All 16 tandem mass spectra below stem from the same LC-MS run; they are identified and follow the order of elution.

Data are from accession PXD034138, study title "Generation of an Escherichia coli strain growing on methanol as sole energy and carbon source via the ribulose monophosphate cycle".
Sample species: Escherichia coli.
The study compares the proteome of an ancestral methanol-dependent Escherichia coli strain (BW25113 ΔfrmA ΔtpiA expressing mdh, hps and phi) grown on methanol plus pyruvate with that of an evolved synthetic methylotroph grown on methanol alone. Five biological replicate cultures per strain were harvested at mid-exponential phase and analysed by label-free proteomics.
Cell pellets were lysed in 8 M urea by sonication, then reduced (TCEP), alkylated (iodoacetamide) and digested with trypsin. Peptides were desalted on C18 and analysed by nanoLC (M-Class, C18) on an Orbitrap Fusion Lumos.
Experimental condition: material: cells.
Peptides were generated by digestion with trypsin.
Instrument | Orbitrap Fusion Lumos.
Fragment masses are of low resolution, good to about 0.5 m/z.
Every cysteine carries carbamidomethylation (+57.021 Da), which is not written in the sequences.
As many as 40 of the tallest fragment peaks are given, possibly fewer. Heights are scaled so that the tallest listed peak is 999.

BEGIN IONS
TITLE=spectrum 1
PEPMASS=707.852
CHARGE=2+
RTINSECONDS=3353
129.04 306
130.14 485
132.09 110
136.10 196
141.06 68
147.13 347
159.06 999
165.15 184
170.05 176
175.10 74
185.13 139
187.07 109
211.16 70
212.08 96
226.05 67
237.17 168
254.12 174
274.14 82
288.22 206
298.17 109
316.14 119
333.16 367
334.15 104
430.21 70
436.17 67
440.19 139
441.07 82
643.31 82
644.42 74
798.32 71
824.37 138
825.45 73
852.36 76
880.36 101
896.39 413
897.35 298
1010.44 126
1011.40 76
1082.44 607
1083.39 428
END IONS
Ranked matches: {"GEPRPLTESDWK": "90%"}
Protein's organism: Escherichia coli; Neutral mass: 1413.689 Da
Fragment matches: 1082.44 (b10), 1083.39 (b10 M+1), 333.16 (y2), 147.13 (y1), 129.04 (y1-H2O), 170.05 (b2-NH3), 440.19 (b4), 316.14 (y2-NH3), 187.07 (b2), 880.36 (b8), 852.36 (a8), 430.21 (y3-H2O)

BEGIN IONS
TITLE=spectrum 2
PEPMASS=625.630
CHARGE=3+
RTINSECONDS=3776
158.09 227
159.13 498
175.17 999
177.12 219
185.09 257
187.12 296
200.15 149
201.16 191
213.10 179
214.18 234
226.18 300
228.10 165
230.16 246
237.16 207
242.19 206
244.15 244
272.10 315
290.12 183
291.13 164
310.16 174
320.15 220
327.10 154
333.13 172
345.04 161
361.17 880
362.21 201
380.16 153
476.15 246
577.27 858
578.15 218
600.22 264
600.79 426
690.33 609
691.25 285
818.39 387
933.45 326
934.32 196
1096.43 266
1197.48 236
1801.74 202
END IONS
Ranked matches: {"TKDGFETYDKLTDADR": "99%"}
Protein's organism: Escherichia coli; Neutral mass: 1873.868 Da
Fragment matches: 175.17 (y1), 361.17 (y3), 577.27 (y5), 690.33 (y6), 818.39 (y7), 933.45 (y8), 272.10 (y2-H2O), 691.25 (y6 M+1), 1096.43 (y9), 230.16 (b2), 476.15 (y4), 1197.48 (y10), 158.09 (y1-NH3), 578.15 (y5 M+1), 362.21 (y3 M+1), 934.32 (y8 M+1), 290.12 (y2), 213.10 (b2-NH3), 345.04 (b3), 327.10 (b3-H2O)

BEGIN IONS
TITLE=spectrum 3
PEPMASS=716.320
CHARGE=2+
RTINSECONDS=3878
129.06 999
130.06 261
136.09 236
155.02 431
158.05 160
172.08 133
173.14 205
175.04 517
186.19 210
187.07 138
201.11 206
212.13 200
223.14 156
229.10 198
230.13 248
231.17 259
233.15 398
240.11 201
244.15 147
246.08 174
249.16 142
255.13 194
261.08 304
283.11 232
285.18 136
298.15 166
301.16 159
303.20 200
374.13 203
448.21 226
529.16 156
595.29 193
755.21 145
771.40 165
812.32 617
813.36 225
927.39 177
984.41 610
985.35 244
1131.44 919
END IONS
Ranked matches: {"ATQFGDGCFTTAR": "99%"}
Protein's organism: Escherichia coli; Neutral mass: 1430.625 Da
Fragment matches: 1131.44 (y10), 812.32 (y7), 984.41 (y9), 175.04 (y1), 155.02 (b2-H2O), 985.35 (y9 M+1), 283.11 (b3-H2O), 448.21 (b4 or y4), 813.36 (y7 M+1), 173.14 (b2), 229.10 (y2-NH3), 595.29 (y5), 927.39 (y8), 246.08 (y2), 158.05 (y1-NH3), 301.16 (b3), 755.21 (y6)

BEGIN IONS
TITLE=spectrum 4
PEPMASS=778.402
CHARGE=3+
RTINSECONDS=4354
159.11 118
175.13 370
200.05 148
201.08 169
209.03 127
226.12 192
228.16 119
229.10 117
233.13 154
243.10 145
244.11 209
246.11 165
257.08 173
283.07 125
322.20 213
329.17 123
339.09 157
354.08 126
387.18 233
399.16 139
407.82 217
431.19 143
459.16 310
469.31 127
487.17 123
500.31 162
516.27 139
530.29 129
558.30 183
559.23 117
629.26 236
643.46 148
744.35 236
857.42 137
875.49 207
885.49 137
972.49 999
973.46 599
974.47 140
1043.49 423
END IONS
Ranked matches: {"LAHHVAQGANQYAPMTGVQALR": "99%"}
Protein's organism: Escherichia coli; Neutral mass: 2332.184 Da
Fragment matches: 972.49 (y9), 973.46 (y9 M+1), 1043.49 (y10), 175.13 (y1), 459.16 (b4), 629.26 (b6), 744.35 (y7), 407.82 (b8++), 322.20 (b3), 244.11 (y4++), 875.49 (y8), 558.30 (b5), 500.31 (b10++), 643.46 (y6), 431.19 (a4 or b12+++), 885.49 (b9), 857.42 (y8-H2O or a9), 530.29 (a5), 469.31 (y4-H2O)

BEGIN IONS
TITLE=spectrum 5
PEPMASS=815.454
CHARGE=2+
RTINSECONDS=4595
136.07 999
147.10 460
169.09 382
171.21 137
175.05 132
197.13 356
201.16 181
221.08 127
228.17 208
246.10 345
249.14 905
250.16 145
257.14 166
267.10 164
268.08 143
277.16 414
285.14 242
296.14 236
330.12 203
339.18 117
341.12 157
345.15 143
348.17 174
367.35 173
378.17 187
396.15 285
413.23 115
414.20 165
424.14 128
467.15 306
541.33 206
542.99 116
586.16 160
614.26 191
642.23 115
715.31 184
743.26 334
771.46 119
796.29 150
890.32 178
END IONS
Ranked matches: {"YLAEEHFKAPVVVK": "99%"}
Protein's organism: Escherichia coli; Neutral mass: 1628.893 Da
Fragment matches: 249.14 (a2), 147.10 (y1), 277.16 (b2), 246.10 (y2), 743.26 (b6), 228.17 (y2-H2O), 541.33 (y5), 330.12 (b3-H2O), 715.31 (a6), 890.32 (b7), 348.17 (b3), 345.15 (y3)

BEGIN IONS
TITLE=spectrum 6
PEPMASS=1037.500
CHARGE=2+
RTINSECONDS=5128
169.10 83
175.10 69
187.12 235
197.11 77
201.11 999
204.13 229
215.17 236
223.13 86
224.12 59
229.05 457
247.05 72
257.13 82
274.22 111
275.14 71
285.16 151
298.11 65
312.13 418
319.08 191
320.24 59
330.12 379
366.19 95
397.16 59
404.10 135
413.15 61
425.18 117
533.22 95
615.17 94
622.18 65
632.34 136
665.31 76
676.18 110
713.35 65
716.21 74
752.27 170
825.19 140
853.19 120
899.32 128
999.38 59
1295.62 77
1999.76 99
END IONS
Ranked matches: {"DITLTSTCEHHFVTIDGK": "90%"}
Protein's organism: Escherichia coli; Neutral mass: 2072.985 Da
Fragment matches: 201.11 (a2), 229.05 (b2), 312.13 (b3-H2O), 330.12 (b3), 187.12 (y2-NH3), 204.13 (y2), 319.08 (y3), 632.34 (y6), 899.32 (y8-NH3), 425.18 (b4-H2O), 533.22 (y5), 1295.62 (b11), 713.35 (y12-H2O++)

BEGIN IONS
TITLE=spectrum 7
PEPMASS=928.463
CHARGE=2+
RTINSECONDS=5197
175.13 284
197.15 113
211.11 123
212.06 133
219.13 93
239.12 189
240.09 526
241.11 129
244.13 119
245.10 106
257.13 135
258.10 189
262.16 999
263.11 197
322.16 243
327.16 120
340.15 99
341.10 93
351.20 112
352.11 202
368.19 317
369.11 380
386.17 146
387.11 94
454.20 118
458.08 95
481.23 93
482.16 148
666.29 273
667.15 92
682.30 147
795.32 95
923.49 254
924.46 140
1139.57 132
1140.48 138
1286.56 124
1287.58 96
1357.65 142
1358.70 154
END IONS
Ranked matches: {"QQEIAFTDKLYAADSR": "99%"}
Protein's organism: Escherichia coli; Neutral mass: 1854.911 Da
Fragment matches: 262.16 (y2), 240.09 (b2-NH3), 369.11 (b3-NH3), 368.19 (b3-H2O), 175.13 (y1), 923.49 (y8), 239.12 (b2-H2O), 482.16 (b4-NH3), 682.30 (y6), 386.17 (b3), 1357.65 (y12), 924.46 (y8 M+1), 257.13 (b2), 1139.57 (y10), 1286.56 (y11), 244.13 (y2-H2O), 1287.58 (y11 M+1), 795.32 (y7), 481.23 (b4-H2O)

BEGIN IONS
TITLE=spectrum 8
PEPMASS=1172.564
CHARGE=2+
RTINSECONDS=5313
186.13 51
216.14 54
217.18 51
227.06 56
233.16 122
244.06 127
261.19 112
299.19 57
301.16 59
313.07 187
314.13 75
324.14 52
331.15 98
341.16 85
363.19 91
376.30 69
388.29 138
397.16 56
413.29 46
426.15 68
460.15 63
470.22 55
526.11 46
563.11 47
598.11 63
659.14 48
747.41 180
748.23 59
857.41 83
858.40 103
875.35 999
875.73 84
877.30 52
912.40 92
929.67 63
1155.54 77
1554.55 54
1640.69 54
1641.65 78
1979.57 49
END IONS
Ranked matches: {"FIDQSISANTNYDPSRFPSGK": "90%"}
Protein's organism: Escherichia coli; Neutral mass: 2343.113 Da
Fragment matches: 875.35 (y8), 388.29 (y4), 233.16 (a2), 261.19 (b2), 858.40 (y8-NH3), 912.40 (y17-H2O++ or y17-NH3++), 857.41 (y8-H2O), 376.30 (b3), 1640.69 (y15), 186.13 (y2-H2O)

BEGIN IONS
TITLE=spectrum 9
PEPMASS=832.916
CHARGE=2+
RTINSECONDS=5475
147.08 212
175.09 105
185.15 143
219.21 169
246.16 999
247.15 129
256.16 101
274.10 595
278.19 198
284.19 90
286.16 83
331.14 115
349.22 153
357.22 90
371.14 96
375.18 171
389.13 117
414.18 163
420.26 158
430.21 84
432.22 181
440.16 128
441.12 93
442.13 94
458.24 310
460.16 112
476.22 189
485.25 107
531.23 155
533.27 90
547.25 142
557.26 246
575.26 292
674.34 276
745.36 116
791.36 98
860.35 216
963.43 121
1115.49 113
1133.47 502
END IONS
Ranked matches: {"FVIGGPMGDCGLTGRK": "90%"}
Protein's organism: Escherichia coli; Neutral mass: 1663.817 Da
Fragment matches: 674.34 (a7), 557.26 (y5-NH3), 147.08 (y1), 219.21 (a2), 963.43 (y9), 389.13 (a4), 791.36 (y7), 286.16 (y2-NH3)

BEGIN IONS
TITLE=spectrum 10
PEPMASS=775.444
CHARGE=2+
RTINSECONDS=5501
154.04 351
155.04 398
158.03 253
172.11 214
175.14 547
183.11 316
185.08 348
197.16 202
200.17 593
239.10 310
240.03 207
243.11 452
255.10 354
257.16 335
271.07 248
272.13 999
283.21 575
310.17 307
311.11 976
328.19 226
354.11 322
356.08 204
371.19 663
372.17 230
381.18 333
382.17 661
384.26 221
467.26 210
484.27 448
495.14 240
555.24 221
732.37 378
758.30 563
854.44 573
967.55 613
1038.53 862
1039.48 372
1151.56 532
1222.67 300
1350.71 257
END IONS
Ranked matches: {"QAGAALAINQQIVPR": "99%"}
Protein's organism: Escherichia coli; Neutral mass: 1548.873 Da
Fragment matches: 272.13 (y2), 311.11 (b4-NH3), 1038.53 (y9), 371.19 (y3), 382.17 (b5-NH3), 967.55 (y8), 200.17 (b2), 854.44 (y7), 175.14 (y1), 1151.56 (y10), 484.27 (y4), 1039.48 (y9 M+1), 257.16 (b3), 381.18 (b5-H2O), 183.11 (b2-NH3), 239.10 (b3-H2O), 310.17 (b4-H2O), 1222.67 (y11), 1350.71 (y13), 158.03 (y1-NH3), 495.14 (b6-NH3), 372.17 (y3 M+1), 328.19 (b4), 555.24 (a7), 172.11 (a2), 467.26 (y4-NH3)

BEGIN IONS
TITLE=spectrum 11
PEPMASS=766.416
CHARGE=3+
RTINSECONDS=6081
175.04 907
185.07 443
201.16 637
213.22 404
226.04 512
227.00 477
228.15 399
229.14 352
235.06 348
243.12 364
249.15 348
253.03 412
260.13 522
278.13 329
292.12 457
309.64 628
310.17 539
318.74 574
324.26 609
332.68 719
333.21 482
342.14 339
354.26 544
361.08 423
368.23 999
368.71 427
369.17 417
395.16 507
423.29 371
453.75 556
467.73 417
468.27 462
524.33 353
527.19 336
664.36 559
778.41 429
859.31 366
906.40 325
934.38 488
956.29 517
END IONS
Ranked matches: {"EALRGHAAQLSQYNQVLASLK": "90%"}
Protein's organism: Escherichia coli; Neutral mass: 2296.226 Da
Fragment matches: 368.23 (b7++), 332.68 (b6++), 201.16 (b2), 664.36 (b6), 260.13 (y2), 934.38 (b9), 467.73 (b9++), 524.33 (b10++), 527.19 (b5)

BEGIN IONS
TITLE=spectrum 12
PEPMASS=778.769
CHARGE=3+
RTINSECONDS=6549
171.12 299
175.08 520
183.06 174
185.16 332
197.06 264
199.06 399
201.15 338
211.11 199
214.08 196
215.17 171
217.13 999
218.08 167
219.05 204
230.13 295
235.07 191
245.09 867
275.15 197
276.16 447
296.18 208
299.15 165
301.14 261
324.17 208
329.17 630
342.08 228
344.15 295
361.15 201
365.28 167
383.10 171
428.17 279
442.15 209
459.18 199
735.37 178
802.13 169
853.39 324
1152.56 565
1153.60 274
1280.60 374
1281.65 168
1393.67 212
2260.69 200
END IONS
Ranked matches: {"IGVPFVDGGVIKAEVVAHGRGEK": "90%"}
Protein's organism: Escherichia coli; Neutral mass: 2333.285 Da
Fragment matches: 245.09 (y4++), 1152.56 (y11), 276.16 (y2), 1280.60 (y12), 853.39 (y8), 171.12 (b2), 1153.60 (y11 M+1), 342.08 (y6++), 1393.67 (y13), 735.37 (y22-H2O+++ or y22-NH3+++), 1281.65 (y12 M+1)

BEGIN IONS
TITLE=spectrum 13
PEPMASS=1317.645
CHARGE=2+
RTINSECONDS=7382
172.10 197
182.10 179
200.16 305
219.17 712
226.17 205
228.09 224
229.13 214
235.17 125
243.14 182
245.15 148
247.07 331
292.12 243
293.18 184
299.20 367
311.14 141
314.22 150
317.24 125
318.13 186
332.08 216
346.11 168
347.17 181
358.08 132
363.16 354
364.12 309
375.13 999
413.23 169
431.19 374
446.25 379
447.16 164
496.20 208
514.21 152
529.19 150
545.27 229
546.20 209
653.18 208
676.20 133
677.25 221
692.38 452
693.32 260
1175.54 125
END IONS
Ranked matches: {"FVQAYQSDEVYEAANKVFNGGAVK": "90%"}
Protein's organism: Escherichia coli; Neutral mass: 2633.275 Da
Fragment matches: 375.13 (b3), 219.17 (a2), 692.38 (y7), 446.25 (b4), 431.19 (y5), 299.20 (y3-H2O), 247.07 (b2), 693.32 (y7 M+1), 545.27 (y6), 228.09 (y2-H2O), 347.17 (a3), 413.23 (y5-H2O), 358.08 (b3-NH3), 1175.54 (y12), 317.24 (y3)

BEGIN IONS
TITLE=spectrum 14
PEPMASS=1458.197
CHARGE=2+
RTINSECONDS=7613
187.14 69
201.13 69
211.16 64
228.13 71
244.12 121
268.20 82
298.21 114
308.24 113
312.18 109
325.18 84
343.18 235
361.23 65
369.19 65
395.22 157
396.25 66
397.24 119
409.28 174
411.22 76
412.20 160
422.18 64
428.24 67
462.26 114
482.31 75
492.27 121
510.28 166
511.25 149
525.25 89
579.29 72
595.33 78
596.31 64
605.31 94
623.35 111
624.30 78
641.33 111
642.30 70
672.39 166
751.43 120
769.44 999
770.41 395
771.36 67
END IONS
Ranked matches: {"VGADISVVGYDDTEDSSCYIPPLTTIK": "90%"}
Protein's organism: Escherichia coli; Neutral mass: 2914.379 Da
Fragment matches: 769.44 (y7), 770.41 (y7 M+1), 343.18 (b4), 672.39 (y6), 751.43 (y7-H2O), 462.26 (y4), 525.25 (b6-H2O), 325.18 (b4-H2O), 228.13 (b3), 428.24 (a5), 361.23 (y3)

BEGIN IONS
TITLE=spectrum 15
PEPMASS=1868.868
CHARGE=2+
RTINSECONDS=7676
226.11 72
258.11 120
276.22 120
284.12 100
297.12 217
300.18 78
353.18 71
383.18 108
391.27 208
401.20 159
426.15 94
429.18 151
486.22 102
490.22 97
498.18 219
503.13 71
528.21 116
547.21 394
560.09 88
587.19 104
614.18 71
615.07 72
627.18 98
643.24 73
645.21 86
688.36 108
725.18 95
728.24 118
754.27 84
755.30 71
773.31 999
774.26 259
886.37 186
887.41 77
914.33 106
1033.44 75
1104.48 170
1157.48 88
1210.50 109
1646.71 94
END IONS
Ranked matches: {"GQEGMTFSTQPAGAPDTDWLADKDIAFLPEGVDEK": "90%"}
Protein's organism: Escherichia coli; Neutral mass: 3735.721 Da
Fragment matches: 773.31 (y7), 547.21 (y5), 774.26 (y7 M+1), 297.12 (b3-H2O), 391.27 (y3), 886.37 (y8), 1104.48 (y10), 276.22 (y2), 258.11 (y2-H2O), 587.19 (b6-NH3), 486.22 (b5-NH3), 490.22 (y4), 1646.71 (y15), 887.41 (y8 M+1), 1033.44 (y9), 503.13 (b5)

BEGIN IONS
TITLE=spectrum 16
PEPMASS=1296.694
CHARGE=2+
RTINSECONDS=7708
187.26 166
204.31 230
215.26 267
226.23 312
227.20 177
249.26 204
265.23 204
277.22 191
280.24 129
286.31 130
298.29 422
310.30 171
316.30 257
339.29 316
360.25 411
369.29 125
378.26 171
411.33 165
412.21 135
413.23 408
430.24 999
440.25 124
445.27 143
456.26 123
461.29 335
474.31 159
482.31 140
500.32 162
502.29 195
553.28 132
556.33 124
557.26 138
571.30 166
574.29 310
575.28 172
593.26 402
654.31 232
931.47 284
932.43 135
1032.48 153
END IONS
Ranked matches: {"IYTLTLAPSLDSATITPQIYPEGK": "90%"}
Protein's organism: Escherichia coli; Neutral mass: 2591.373 Da
Fragment matches: 430.24 (y4), 360.25 (b3-H2O), 413.23 (y4-NH3), 593.26 (y5), 574.29 (b5-H2O), 931.47 (y8), 204.31 (y2), 249.26 (a2), 277.22 (b2), 378.26 (b3), 474.31 (b4-NH3), 1032.48 (y9), 932.43 (y8 M+1)